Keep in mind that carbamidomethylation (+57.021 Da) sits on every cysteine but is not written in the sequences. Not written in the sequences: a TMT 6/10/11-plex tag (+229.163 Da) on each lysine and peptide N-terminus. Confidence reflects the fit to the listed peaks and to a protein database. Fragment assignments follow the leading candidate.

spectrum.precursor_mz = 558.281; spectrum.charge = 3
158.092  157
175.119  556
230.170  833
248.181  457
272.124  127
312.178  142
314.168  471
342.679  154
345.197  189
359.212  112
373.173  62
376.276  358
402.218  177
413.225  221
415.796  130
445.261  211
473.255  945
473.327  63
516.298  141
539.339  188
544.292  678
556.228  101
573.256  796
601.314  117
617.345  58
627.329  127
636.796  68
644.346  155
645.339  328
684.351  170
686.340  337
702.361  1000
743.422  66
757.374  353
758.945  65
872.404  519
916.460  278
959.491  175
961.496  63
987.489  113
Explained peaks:
y(1) +R	175.119
y(2) +H	312.178
y(3) +T	413.225
y(4) +C	573.256
y(5) +I	686.340
y(6) +A	757.374
y(7) +D	872.404
b(1) +D	345.197
b(2) +G	402.218
b(3) +A	473.255
b(4) +A	544.292
b(5) +T	645.339
b(6) +G	702.361
b(8) +VD	916.460
b(9) +A	987.489
y(1)-NH3	158.092
y(4)-NH3	556.228
b(5)-H2O	627.329
b(6)-H2O	684.351
a(3)	445.261
a(4)	516.298
a(5)	617.345
internal GVD	272.124
internal TGVD	373.173
whole tag	230.170
Candidates:
1. DGAATGVDAICTHR (very strong, 99%)
Modified residues: only the fixed ones
Monoisotopic mass: 1671.8202 Da
Intensity explained: 77%
Bond coverage: 13 of 13
Species: Homo sapiens
Precursor neutral mass: 1671.821 Da

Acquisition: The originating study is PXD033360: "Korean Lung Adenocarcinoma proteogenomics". Sample from Homo sapiens. Recorded for this sample: material: lung tissue; clinical group: never-smoker lung adenocarcinoma without EGFR or ALK alteration; extract: tryptic peptides, high-pH reversed-phase fraction, global proteome; fraction: 16. Enzyme used for proteolysis: trypsin. Note that the data were acquired on Q Exactive with HCD fragmentation.